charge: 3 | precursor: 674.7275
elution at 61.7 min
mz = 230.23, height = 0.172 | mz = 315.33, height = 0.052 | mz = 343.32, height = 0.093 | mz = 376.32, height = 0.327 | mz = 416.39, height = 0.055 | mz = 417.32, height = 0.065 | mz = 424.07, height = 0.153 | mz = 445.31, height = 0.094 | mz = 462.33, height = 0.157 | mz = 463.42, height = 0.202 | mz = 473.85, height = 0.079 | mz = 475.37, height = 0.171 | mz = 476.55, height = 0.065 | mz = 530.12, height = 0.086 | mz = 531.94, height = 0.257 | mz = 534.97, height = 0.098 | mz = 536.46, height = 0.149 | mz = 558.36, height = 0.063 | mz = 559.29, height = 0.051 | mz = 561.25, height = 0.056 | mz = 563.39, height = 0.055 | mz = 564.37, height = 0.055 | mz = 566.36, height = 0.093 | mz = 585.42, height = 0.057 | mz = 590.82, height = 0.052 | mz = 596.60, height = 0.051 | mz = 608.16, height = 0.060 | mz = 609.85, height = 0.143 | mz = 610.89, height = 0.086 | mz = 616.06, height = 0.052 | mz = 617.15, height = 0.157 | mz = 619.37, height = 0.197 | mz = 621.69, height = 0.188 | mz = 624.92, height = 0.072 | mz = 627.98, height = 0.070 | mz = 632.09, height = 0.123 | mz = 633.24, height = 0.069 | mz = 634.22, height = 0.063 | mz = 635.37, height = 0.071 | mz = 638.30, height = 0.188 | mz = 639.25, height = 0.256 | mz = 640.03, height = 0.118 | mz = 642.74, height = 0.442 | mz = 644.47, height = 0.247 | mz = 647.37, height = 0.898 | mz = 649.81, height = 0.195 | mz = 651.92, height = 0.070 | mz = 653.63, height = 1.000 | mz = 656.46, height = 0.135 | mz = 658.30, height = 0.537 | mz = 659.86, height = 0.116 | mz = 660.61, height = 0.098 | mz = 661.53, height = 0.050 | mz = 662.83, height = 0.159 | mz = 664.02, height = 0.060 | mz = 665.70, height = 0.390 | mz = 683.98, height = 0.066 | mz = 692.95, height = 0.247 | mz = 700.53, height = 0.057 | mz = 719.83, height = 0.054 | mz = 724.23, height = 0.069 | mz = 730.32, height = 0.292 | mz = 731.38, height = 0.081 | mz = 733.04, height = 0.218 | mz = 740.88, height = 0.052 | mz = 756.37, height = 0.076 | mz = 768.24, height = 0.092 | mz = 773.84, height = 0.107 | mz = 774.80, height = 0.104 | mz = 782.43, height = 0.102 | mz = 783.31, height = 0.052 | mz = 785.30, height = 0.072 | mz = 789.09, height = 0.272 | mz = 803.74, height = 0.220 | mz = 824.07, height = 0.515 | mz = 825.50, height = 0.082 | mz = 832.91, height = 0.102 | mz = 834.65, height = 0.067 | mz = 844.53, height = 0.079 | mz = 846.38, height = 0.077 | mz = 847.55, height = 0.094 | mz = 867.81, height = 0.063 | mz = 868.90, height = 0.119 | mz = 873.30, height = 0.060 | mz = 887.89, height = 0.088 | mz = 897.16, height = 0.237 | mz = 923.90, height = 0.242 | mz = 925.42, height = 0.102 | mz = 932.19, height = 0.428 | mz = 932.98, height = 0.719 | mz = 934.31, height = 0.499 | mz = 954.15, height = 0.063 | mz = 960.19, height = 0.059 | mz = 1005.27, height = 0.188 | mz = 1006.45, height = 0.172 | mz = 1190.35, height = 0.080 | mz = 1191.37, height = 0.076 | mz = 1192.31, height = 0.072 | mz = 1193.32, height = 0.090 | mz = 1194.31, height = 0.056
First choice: [TMT6plex]-SQIGN[Deamidated]TESELK[TMT6plex]K[TMT6plex]
Est. probability: 0.80
Competing matches: [TMT6plex]-SQ[Deamidated]IGNTESELK[TMT6plex]K[TMT6plex] (confidence 0.10)
Protein match: Ganglioside-induced differentiation-associated protein 1 (GDAP1, Q8TB36); Neutral mass: 2021.161 Da
Assignments (best match):
mz,ion
376.32,y1
531.94,y5++
596.60,y6++
647.37,y7++
733.04,y9++
445.31,b2
558.36,b3
730.32,b5
416.39,b6++
824.07,b11++
417.32,a2
731.38,b5 13C

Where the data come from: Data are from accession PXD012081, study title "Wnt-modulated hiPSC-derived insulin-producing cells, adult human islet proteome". The origin of the sample is Homo sapiens. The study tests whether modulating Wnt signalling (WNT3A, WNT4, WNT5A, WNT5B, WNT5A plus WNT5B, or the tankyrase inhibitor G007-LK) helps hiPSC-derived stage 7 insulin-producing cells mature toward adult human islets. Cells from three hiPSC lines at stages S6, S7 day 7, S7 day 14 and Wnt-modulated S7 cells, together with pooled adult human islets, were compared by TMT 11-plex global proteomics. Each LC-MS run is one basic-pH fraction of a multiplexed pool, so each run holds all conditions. Recorded for this sample: run type: fraction series; material: hiPSC-derived pancreatic endocrine cells and adult pancreatic islets (mixed in TMT pool); extract: basic pH reversed-phase peptide fraction. The protease here was trypsin. Setup: Orbitrap Fusion, CID. The fragment scans are low resolution (about ±0.5 m/z).